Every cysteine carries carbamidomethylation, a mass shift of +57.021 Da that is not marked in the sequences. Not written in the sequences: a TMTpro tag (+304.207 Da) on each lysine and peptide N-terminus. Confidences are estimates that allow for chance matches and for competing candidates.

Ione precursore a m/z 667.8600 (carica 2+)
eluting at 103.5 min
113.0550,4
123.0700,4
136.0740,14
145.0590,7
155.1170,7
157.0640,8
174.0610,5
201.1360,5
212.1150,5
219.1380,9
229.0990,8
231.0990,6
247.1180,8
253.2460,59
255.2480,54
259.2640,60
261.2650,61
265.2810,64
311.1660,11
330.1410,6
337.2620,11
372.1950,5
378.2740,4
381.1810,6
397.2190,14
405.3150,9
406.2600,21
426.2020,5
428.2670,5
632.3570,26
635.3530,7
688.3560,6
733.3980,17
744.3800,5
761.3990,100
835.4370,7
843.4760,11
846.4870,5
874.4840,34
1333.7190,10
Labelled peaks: b1 +T at 406.2600, b3 +PE at 632.3570, b4 +E at 761.3990, b5 +L at 874.4840, a5 at 846.4870, int(QNS) at 330.1410
What it could be:
1. TPEELQNSL (very strong, 98%)
Elemental formula: C51[13C]7H96N12[15N]2O21 | Cleavages seen: 4 of 8 | Residues the ladder does not order: P2-E3, Q6-L9

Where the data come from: The analysed material came from Cricetulus griseus. Sample conditions: run type: fraction series; strain: CHO-K1 GS; material: cells; extract: tryptic peptides, high pH reversed-phase fraction; fraction: fraction 1. Enzyme used for proteolysis: trypsin. Measurements were performed with timsTOF Pro as the instrument.